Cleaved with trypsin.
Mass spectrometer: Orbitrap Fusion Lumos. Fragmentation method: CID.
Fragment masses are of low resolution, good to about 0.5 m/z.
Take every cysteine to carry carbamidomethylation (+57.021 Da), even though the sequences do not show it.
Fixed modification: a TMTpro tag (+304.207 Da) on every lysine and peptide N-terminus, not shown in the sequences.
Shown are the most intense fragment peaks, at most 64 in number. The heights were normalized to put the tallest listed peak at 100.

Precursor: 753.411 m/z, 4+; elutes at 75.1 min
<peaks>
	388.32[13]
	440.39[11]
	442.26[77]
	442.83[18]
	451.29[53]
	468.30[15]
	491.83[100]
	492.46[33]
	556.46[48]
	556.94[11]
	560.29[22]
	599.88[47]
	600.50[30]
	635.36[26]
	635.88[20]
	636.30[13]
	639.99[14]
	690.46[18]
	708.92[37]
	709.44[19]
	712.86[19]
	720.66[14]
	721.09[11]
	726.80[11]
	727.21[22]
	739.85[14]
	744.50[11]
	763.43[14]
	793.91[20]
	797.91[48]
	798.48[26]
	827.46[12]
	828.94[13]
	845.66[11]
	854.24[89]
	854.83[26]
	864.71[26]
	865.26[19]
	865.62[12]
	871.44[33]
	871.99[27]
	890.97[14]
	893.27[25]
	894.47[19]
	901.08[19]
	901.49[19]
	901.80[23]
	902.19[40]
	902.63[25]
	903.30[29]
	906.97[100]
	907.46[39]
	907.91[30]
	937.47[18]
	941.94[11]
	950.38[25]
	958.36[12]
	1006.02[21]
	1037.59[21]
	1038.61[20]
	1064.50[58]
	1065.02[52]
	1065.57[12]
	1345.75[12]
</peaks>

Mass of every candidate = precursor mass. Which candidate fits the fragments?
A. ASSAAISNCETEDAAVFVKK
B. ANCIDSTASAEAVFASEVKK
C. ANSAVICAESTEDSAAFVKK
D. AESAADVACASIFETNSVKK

B, ANCIDSTASAEAVFASEVKK.

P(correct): 99%
Annotation: {"y1": 451.29, "y2(2+)": 442.26, "y3(2+)": 491.83, "y4(2+)": 556.46, "y5(2+)": 599.88, "y6(2+)": 635.36, "y7(2+)": 708.92, "b4": 763.43, "b11(2+)": 712.86, "b13(2+)": 797.91, "b14(2+)": 871.44, "b15(2+)": 906.97, "b16(2+)": 950.38, "b18(2+)": 1064.50, "b17-H2O(2+)": 1006.02, "y12(2+) or a6": 937.47}